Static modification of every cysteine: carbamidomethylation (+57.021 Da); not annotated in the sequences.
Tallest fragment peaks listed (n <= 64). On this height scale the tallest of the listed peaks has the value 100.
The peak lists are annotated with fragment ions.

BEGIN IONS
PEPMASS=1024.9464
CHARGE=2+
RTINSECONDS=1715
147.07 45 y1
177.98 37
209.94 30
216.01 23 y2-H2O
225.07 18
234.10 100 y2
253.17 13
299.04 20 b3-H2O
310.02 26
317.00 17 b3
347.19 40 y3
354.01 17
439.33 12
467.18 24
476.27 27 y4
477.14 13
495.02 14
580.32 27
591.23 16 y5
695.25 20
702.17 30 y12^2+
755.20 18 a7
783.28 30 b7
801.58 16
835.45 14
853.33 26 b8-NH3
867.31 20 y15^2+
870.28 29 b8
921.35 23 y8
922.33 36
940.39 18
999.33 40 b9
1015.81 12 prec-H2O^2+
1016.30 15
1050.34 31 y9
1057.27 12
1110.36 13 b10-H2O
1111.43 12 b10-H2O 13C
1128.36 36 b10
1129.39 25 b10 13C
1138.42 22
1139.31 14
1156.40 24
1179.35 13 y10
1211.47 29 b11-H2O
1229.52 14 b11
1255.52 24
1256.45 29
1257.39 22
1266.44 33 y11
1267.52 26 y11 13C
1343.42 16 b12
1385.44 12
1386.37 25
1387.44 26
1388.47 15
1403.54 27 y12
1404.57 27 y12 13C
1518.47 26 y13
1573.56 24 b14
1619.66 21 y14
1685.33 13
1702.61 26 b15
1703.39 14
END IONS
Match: TSQLTDHSEETNS(fo)DELSK
Certainty: medium
Alternative assignments: TSQLTDHSEET(fo)NSDELSK - very low
Same sequence; the site is what is uncertain.

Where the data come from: The protease here was trypsin. Tandem mass spectra were obtained by HCD. The fragment scans are low resolution (about ±0.5 m/z).